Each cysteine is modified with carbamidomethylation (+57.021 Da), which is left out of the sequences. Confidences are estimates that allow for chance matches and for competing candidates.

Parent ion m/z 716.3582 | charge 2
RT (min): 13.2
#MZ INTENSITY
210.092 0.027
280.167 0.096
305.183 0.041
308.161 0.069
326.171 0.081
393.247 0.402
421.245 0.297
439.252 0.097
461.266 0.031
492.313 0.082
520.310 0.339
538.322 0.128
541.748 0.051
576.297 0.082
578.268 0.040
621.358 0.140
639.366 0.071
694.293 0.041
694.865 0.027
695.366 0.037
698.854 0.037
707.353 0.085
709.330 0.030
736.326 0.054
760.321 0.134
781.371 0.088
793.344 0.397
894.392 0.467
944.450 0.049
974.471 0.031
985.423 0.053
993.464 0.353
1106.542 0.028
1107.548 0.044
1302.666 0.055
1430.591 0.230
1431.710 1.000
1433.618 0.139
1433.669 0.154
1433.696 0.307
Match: EPVIVTGCDGVGTK (0.99)
Chemical formula: C60H102N16O22S; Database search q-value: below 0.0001; Species: Akkermansia muciniphila; Neutral mass: 1430.702 Da; Residues the ladder does not order: P2-V3, G10-V11, G12-K14
Fragment annotation: y3 (305.18), y5 (461.27), y6 (576.30), y7 (736.33), y8 (793.34), y9 (894.39), y10 (993.46), y11 (1106.54), y13 (1302.67), b3 (326.17), b4 (439.25), b5 (538.32), b6 (639.37), b3-H2O (308.16), b4-H2O (421.25), b5-H2O (520.31), b6-H2O (621.36), precursor-H2O²⁺ (707.35), precursor (1431.71)

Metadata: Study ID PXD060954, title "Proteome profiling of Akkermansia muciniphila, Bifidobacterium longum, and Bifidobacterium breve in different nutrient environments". Source organism: Akkermansia muciniphila ATCC BAA-835. Sample details: strain: ATCC BAA-835; treatment: monoculture; medium: BHI base medium; material: cell pellet; time: 24 h. Digestion protease: trypsin. The mass spectrometer used for acquisition was timsTOF Pro.